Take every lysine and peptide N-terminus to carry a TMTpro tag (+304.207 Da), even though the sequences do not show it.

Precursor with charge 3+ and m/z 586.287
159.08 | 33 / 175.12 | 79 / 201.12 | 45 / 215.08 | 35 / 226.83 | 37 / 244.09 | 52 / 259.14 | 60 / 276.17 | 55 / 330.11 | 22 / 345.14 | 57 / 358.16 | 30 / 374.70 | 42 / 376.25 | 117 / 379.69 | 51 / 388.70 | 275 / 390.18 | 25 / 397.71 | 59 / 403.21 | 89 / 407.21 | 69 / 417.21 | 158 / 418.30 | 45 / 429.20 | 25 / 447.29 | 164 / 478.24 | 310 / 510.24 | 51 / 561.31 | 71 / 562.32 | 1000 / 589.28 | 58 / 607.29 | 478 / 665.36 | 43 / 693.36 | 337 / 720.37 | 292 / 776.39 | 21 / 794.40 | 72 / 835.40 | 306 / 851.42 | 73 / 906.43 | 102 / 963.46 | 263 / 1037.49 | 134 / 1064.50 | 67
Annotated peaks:
  175.12 y1+ +R
  276.17 y2+ +T
  407.21 y3+ +M
  478.24 y4+ +A
  607.29 y5+ +E
  720.37 y6+ +I
  835.40 y7+ +D
  906.43 y8+ +A
  963.46 y9+ +G
  1064.50 y10+ +T
  376.25 b1+ +A
  447.29 b2+ +A
  562.32 b3+ +D
  693.36 b4+ +M
  794.40 b5+ +T
  851.42 b6+ +G
  1037.49 b8+ +AD
  259.14 y2-NH3+
  390.18 y3-NH3+
  589.28 y5-H2O+
  776.39 b5-H2O+
  665.36 a4+
  159.08 TG internal
  244.09 GAD internal
  345.14 TGAD internal
  358.16 DIE internal
  429.20 ADIE internal
Assignment: AADMTGADIEAMTR
Confidence in the match: very strong, 99%
Alternatives: none found
Modified residues: only the fixed ones; Chemical formula: C65[13C]7H122N18[15N]2O26S2; Calculated mass: 1755.8456 Da; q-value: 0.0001; Observed mass: 1755.839 Da; Order taken from the database: none

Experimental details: Proteins were cut into peptides with trypsin. Run on Orbitrap Fusion Lumos.